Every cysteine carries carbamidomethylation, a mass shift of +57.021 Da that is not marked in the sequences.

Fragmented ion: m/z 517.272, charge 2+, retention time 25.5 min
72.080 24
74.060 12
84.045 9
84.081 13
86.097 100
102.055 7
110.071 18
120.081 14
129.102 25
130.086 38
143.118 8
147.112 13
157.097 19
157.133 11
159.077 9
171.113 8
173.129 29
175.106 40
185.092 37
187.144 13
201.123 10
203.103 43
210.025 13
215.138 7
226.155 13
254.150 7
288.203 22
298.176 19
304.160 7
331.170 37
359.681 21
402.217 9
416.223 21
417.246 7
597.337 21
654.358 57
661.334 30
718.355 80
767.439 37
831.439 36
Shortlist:
#1 TTLGPM[+15.9949]IER, very high, 99%
Modifications: oxidation on M6 | Calculated monoisotopic mass: 1032.5274 Da | Backbone bonds with an ion: 5 of 8 | From protein: Eukaryotic translation initiation factor 3 subunit J (HCR1, A0A8S8ZQS6) | Neutral mass: 1032.529 Da
Ion assignments: 74.060 (a1), 84.045 (immonium E-H2O), 86.097 (immonium L/I), 102.055 (immonium E), 143.118 (LG-CO internal), 171.113 (LG internal), 175.106 (a2), 185.092 (b2-H2O), 187.144 (TL-CO internal), 203.103 (b2), 215.138 (TL internal), 298.176 (b3-H2O), 304.160 (y2), 331.170 (y5(2+)), 359.681 (y6(2+)), 416.223 (y7(2+)), 417.246 (y3), 597.337 (y5-CH4SO), 654.358 (y6-CH4SO), 661.334 (y5), 718.355 (y6), 767.439 (y7-CH4SO), 831.439 (y7)

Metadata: Derived from Sordaria macrospora. Recorded for this sample: strain: R19027 (wild type); genotype: wild type; genome: PRJNA391581; material: mycelium; time: 7 days; medium: BMM liquid medium; method: trypsin digestion, pH 8. Digestion enzyme: trypsin.